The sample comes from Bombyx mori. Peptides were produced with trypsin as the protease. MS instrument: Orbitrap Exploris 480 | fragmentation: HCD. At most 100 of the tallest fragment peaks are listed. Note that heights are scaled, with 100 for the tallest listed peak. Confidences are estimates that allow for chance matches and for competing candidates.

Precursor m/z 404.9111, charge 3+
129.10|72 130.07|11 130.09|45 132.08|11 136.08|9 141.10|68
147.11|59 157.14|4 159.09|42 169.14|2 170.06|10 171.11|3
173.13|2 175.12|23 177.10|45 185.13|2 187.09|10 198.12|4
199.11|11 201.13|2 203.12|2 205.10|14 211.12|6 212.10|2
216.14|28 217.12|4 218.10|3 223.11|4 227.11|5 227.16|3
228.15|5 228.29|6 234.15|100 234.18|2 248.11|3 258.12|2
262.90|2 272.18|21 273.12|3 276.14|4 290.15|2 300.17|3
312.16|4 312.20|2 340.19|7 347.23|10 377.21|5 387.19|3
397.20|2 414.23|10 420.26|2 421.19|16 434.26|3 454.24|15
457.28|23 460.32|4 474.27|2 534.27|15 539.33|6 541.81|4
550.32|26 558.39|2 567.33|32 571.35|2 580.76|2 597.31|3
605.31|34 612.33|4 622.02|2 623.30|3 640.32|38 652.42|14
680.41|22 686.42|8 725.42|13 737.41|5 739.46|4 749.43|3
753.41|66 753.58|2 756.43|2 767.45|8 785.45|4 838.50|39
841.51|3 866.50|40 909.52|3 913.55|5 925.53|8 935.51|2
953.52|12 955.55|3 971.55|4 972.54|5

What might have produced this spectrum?
IWARPELISK - 99%

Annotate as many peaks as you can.
y_1 = 147.11 | y_2 = 234.15 | y_3 = 347.23 | y_4 = 460.32 | y_6 = 686.42 | y_8 = 913.55 | y_8²⁺ = 457.28 | y_9²⁺ = 550.32 | b_2 = 300.17 | b_6 = 753.41 | b_6²⁺ = 377.21 | b_7 = 866.50 | y_1-H2O = 129.10 | y_1-NH3 = 130.09 | y_2-H2O = 216.14 | y_2-NH3 = 217.12 | y_5-H2O = 571.35 | y_9-NH3²⁺ = 541.81 | a_2 = 272.18 | a_6 = 725.42 | a_7 = 838.50 | internal IS-CO = 173.13 | internal PE-CO = 199.11 | internal IS = 201.13 | internal PE = 227.11 | internal AR = 228.15 | internal WA = 258.12 | internal PEL = 340.19 | internal WAR = 414.23 | internal ARPE = 454.24 | imm. W = 159.09

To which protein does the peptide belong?
Uncharacterized protein (A0A8R2C9S3), residues 395 to 404 (other genes whose proteins hold it: 2).

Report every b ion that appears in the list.
b2, b6 and b7.

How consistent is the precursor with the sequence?
Against the calculated m/z of 404.9082, the error is +7.3 ppm.